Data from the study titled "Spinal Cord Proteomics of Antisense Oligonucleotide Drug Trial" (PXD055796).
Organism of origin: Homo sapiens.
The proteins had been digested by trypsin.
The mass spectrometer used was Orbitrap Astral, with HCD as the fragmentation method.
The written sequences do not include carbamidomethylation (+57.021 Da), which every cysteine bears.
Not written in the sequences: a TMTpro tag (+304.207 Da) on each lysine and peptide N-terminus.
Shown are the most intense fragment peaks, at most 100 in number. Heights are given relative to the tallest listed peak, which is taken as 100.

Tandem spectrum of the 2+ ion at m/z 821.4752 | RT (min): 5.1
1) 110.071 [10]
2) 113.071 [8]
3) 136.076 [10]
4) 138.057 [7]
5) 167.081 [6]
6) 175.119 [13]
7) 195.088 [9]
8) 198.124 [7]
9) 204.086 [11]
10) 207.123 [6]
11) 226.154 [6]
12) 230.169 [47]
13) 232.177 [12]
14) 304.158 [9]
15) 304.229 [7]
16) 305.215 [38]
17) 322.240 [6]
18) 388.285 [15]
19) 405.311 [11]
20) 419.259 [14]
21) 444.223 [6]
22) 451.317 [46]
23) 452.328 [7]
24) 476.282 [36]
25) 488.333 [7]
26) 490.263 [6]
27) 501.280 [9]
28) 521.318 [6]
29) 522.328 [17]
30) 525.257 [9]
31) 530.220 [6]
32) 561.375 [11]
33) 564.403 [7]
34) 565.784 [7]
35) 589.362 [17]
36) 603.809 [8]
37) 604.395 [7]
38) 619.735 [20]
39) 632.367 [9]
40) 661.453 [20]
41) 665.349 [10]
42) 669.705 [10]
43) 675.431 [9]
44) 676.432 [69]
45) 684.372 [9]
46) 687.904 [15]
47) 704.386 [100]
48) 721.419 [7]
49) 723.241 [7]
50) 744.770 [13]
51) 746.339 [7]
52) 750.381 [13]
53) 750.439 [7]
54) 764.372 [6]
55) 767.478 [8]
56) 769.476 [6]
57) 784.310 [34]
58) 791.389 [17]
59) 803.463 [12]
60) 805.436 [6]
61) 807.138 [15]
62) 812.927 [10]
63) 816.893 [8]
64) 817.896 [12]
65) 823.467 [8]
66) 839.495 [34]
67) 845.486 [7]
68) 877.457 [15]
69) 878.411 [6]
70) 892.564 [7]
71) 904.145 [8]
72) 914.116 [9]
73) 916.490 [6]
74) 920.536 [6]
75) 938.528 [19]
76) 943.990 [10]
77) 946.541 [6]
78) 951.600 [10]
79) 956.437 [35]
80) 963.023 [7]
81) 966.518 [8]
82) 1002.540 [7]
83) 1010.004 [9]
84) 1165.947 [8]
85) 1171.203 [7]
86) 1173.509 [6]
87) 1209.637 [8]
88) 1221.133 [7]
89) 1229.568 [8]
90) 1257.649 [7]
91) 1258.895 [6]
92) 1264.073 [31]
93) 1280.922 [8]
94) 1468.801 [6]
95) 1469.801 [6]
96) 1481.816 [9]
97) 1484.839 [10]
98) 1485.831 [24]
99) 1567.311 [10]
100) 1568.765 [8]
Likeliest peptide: NGIDVYPQK
P(correct): 99%
Calculated mass: 1640.9383 Da | Intensity explained: 32% | Cleavages seen: 7 of 8 | Protein match: Septin-9 (SEPTIN9, Q9UHD8) | Residues: 468-476 | Neutral mass: 1640.936 Da
Labelled peaks: y1+ (451.317) | y3+ (676.432) | y4+ (839.495) | b1+ (419.259) | b2+ (476.282) | b3+ (589.362) | b4+ (704.386) | b5+ (803.463) | b6+ (966.518) | a3+ (561.375) | a6+ (938.528) | Imm-Y (136.076) | tag ion (305.215)